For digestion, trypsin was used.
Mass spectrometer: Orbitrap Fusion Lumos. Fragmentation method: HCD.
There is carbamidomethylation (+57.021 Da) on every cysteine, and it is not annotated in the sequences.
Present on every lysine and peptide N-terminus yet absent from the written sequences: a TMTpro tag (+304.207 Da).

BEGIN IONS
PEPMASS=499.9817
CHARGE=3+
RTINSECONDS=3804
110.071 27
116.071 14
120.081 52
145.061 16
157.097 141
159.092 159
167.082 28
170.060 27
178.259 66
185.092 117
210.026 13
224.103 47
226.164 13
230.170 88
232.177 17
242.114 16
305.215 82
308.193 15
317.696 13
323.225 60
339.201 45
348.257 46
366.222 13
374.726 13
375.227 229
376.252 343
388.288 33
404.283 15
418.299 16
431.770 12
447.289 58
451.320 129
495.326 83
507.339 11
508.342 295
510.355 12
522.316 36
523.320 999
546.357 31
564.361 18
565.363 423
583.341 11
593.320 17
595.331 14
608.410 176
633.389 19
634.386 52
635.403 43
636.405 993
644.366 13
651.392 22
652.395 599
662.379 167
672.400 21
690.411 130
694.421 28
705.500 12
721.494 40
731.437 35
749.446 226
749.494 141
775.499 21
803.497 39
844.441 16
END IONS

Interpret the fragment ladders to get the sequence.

The precursor at m/z 499.9817, charge 3+, has a neutral mass of 1496.923 Da.

y ladder, read from the C-terminal end, beginning with water plus a proton (19.018):
y1 451.320: +432.302 = K(+304.21)
y2 508.342: +57.022 = G
y3 565.363: +57.021 = G
y4 652.395: +87.032 = S
y5 749.446: +97.051 = P
Last y ion to MH+: 748.48 = an open gap

We read the b series from the N-terminus, starting from a proton (1.007):
b1 376.252: +375.245 = A with the terminal +304.21
b2 523.320: +147.068 = F
b3 636.405: +113.085 = L/I
b4 749.494: +113.089 = L/I

The sequence assigned to this spectrum is AFILPSGGK, and its computed mass is 1496.921 Da. Telling L from I takes more than these masses.

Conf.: confident, 99%
Identified fragments:
523.32,b2
636.41,b3
652.40,y4
565.36,y3
376.25,b1
508.34,y2
375.23,y5^2+
749.45,y5
608.41,a3
157.10,internal PS-CO
749.49,b4
451.32,y1
185.09,internal PS
495.33,a2
305.22,whole tag
120.08,immonium F
634.39,y4-H2O
224.10,internal PSG-H2O
348.26,a1
721.49,a4
731.44,y5-H2O
167.08,internal PS-H2O
242.11,internal PSG
145.06,internal SG
366.22,y5-H2O^2+
317.70,y4-H2O^2+
226.16,y1^2+
431.77,y6^2+